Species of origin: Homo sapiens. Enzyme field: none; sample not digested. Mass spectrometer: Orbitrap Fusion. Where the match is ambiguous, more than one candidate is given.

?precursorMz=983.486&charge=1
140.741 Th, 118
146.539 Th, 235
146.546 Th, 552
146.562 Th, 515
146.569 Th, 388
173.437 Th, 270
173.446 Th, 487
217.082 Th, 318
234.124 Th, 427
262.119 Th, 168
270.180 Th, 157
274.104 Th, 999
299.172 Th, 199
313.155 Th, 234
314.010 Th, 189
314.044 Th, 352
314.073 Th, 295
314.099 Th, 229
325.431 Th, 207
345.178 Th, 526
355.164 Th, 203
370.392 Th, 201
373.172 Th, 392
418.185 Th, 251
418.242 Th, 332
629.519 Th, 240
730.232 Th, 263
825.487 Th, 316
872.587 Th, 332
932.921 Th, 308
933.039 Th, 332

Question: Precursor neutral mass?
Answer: Multiplying (m/z − 1.00728) by 1 gives a neutral mass of 982.479 Da.

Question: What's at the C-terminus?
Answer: Phenylalanine (F).

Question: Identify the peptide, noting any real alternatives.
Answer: SEGVLANFF, probability 0.99

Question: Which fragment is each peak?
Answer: b2 = 217.082 | GVL internal = 270.180 | b3 = 274.104 | LAN internal = 299.172 | y2 = 313.155 | a4 = 345.178 | b4-H2O = 355.164 | b4 = 373.172